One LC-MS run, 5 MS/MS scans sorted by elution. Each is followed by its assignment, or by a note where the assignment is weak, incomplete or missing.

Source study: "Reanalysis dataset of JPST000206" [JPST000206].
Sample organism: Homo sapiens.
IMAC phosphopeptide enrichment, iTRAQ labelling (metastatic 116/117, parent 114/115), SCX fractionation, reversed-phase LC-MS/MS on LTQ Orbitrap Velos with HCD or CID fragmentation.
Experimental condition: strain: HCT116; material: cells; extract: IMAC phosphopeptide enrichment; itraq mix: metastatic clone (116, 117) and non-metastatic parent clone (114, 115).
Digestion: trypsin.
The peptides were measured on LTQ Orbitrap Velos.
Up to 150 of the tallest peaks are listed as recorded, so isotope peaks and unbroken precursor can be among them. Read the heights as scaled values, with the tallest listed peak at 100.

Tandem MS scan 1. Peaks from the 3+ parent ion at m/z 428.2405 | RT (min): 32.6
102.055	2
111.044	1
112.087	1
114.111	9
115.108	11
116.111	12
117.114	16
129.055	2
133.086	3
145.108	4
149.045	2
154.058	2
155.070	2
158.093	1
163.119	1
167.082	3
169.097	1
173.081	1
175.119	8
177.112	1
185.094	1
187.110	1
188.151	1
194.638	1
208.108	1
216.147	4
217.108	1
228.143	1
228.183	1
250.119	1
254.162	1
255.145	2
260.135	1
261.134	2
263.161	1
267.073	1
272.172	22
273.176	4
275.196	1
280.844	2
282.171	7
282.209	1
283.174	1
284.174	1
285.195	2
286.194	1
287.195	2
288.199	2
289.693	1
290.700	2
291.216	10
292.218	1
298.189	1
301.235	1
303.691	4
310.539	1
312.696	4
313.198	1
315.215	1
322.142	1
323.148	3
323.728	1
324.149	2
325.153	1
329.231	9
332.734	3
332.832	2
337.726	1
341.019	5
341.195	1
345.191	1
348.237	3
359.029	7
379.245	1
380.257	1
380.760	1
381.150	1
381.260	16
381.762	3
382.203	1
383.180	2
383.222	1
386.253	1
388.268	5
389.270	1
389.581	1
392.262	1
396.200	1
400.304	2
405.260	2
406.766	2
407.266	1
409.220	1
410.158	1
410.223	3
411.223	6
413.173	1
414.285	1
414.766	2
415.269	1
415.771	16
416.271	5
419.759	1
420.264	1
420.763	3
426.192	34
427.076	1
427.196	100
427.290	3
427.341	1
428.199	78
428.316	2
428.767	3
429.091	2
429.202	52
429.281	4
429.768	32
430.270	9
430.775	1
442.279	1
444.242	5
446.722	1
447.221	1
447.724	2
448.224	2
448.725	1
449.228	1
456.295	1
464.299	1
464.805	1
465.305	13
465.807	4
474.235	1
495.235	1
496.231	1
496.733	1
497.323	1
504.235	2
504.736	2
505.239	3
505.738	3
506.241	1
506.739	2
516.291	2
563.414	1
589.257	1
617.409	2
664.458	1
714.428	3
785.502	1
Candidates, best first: unknown

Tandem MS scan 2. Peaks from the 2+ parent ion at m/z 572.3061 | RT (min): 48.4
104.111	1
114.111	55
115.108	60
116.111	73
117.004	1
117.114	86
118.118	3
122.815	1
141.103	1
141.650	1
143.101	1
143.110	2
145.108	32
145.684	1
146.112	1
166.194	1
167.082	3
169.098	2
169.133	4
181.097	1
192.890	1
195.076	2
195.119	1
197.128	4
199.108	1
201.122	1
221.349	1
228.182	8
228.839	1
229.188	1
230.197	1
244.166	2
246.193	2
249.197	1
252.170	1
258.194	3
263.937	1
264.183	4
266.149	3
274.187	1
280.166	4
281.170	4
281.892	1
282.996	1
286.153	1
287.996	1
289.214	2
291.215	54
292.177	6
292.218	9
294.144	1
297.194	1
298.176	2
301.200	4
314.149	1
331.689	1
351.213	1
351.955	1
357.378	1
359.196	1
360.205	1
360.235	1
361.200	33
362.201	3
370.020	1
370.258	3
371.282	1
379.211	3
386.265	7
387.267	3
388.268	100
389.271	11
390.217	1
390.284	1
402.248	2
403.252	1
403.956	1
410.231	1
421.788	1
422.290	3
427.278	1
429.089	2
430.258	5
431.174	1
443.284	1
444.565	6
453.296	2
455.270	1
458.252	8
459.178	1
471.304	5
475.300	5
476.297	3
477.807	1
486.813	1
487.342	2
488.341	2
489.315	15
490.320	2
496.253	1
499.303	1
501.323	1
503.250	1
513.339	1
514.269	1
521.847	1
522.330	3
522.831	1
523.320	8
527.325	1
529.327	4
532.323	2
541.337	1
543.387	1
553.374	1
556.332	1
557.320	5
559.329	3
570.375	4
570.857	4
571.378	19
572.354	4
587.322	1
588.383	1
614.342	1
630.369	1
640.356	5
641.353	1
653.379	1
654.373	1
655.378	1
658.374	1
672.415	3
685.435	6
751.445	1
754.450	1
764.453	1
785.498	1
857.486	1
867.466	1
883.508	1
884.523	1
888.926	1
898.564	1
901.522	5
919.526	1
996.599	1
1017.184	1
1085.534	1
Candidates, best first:
  [+144.1021]-FS[+79.9663]PVTPK[+144.1021] - good
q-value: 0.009
Source protein: Zyxin (ZYX, Q15942)
Fragment annotation: 388.268 = y2; 117.114 = reporter; 116.111 = reporter; 115.108 = reporter; 114.111 = reporter; 291.215 = y1; 361.200 = b2-H3PO4; 145.108 = intact tag; 489.315 = y3; 389.271 = y2 M+1; 292.218 = y1 M+1; 458.252 = b3-H3PO4; 523.320 = precursor-H3PO4 2+; 292.177 = b1; 685.435 = y5; 471.304 = y3-H2O; 557.320 = b4-H3PO4; 280.166 = internal PVT-H2O; 264.183 = a1; 169.133 = internal PV-CO; 197.128 = internal PV; 570.375 = y4-H2O; 118.118 = reporter M+1; 370.258 = y2-H2O; 362.201 = b2-H3PO4 M+1; 298.176 = internal PVT; 490.320 = y3 M+1; 588.383 = y4; 146.112 = intact tag M+1; 658.374 = b5-H3PO4; 199.108 = internal TP; 181.097 = internal TP-H2O; 754.450 = y6-H3PO4; 201.122 = internal VT; 459.178 = b2; 274.187 = y1-NH3

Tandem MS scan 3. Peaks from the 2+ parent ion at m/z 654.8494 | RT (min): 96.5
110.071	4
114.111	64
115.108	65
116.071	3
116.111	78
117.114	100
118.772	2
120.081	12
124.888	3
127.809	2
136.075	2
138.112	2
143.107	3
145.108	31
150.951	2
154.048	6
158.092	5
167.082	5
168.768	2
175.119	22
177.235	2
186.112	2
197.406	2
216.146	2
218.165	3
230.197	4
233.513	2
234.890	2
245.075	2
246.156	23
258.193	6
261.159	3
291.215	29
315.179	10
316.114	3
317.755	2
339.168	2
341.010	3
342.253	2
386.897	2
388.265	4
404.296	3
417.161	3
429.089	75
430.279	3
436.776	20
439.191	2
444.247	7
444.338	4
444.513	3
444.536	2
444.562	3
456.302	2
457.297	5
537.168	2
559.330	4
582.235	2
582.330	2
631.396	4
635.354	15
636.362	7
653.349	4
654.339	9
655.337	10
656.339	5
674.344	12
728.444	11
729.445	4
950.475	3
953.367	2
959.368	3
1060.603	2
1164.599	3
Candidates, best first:
  [+144.1021]-LTAEDLFEAR - good
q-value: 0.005
Source protein: Plectin (PLEC, Q15149)
Fragment annotation: 117.114 = reporter; 116.111 = reporter; 115.108 = reporter; 114.111 = reporter; 145.108 = intact tag; 246.156 = y2; 175.119 = y1; 635.354 = y5; 120.081 = immonium F; 674.344 = b5; 636.362 = y5 M+1; 258.193 = b1; 158.092 = y1-NH3; 230.197 = a1; 559.330 = b4; 316.114 = internal AED; 430.279 = b3; 417.161 = internal TAED

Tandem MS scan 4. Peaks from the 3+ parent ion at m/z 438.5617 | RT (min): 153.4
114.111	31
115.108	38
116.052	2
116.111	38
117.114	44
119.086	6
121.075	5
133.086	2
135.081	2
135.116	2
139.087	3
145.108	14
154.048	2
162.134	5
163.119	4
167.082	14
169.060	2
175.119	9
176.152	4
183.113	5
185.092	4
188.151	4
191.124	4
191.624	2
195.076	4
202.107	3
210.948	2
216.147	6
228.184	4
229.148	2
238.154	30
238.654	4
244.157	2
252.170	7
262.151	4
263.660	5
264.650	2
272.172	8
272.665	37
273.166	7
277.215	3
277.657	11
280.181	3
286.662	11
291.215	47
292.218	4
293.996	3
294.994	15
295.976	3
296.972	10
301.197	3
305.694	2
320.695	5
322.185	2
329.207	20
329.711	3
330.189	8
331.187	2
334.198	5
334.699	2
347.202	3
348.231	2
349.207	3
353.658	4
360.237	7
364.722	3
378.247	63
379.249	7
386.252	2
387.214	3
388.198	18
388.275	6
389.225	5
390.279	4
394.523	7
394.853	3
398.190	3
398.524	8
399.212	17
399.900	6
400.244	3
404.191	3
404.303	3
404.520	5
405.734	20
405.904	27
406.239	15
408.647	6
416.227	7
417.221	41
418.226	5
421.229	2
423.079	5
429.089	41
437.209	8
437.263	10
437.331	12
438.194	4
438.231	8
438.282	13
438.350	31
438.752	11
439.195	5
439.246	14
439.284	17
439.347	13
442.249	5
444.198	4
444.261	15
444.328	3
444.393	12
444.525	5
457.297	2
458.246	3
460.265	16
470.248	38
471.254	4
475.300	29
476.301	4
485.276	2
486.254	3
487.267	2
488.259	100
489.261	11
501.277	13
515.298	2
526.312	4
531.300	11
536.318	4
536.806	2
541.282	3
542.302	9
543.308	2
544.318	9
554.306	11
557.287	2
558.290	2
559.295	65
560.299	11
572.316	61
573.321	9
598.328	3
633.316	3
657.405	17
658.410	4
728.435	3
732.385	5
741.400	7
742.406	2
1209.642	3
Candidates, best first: no peptide assigned

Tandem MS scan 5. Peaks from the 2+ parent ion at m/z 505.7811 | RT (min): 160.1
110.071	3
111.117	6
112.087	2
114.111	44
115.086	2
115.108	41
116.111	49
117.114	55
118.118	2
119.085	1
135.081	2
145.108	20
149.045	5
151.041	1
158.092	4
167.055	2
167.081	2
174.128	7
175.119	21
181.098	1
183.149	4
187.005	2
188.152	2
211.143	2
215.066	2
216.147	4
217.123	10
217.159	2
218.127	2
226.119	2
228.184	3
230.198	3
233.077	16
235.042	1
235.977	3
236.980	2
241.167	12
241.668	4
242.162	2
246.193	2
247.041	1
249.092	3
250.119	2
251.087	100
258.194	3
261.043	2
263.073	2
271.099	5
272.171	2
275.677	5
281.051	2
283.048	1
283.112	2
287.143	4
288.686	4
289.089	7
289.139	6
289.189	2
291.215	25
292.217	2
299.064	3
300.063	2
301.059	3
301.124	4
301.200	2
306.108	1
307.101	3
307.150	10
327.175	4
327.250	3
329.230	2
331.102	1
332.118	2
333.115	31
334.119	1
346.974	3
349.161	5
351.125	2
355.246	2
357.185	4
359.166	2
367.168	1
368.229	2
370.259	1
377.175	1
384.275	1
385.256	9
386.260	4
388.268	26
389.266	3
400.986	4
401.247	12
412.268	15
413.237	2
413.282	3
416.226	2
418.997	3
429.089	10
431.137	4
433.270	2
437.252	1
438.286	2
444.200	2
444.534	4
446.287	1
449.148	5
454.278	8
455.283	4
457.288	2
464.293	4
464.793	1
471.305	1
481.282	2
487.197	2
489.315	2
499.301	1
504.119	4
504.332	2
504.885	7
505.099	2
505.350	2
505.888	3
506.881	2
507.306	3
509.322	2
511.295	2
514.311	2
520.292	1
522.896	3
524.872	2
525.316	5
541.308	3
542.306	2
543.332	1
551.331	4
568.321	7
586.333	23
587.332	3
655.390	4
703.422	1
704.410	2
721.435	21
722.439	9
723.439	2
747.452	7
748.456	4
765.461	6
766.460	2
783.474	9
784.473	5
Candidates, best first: none found